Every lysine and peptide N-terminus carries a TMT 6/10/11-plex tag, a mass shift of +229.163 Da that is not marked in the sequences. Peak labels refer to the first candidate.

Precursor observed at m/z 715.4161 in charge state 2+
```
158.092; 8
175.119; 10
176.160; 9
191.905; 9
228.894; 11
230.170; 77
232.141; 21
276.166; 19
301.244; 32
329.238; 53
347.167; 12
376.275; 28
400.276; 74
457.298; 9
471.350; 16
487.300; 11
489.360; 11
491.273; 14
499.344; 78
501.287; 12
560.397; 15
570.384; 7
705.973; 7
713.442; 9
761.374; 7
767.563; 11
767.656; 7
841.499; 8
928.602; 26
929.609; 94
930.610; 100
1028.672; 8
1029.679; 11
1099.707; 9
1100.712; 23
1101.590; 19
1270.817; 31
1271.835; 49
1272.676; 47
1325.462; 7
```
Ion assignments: y1+ (175.119); y2+ (232.141); y3+ (347.167); y10+ (1101.590); b1+ (329.238); b2+ (457.298); b3+ (570.384); y1-NH3+ (158.092); a1+ (301.244); intact tag (230.170)
Peptide candidates:
1. VQLIALTDDGR (90%)
2. VGDIVQIAETR (5%)
Different peptides fit this precursor.
Calculated mass: 1428.8139 Da | Precursor error: +2.6 ppm | Share of listed intensity explained: 25% | Bond coverage: 6 of 10 | Observed mass: 1428.818 Da | Stretches of unproven order: I4-D8

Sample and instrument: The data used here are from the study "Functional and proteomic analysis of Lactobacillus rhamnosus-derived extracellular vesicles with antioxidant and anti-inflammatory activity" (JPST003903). Sample source (organism): Lacticaseibacillus rhamnosus. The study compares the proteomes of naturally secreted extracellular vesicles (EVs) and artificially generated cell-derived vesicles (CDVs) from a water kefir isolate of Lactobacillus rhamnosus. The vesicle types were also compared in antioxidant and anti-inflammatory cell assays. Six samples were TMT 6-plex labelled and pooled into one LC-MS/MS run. The sample: strain: BS-Pro-8 (KCTC 15876BP); material: bacterial vesicles (extracellular vesicles and cell-derived vesicles, pooled); method: TMT 6-plex, nano-LC C18, Orbitrap Exploris 480; tmt channels: extracellular vesicles and cell-derived vesicles. The protease used was trypsin. Fragmentation was done with HCD.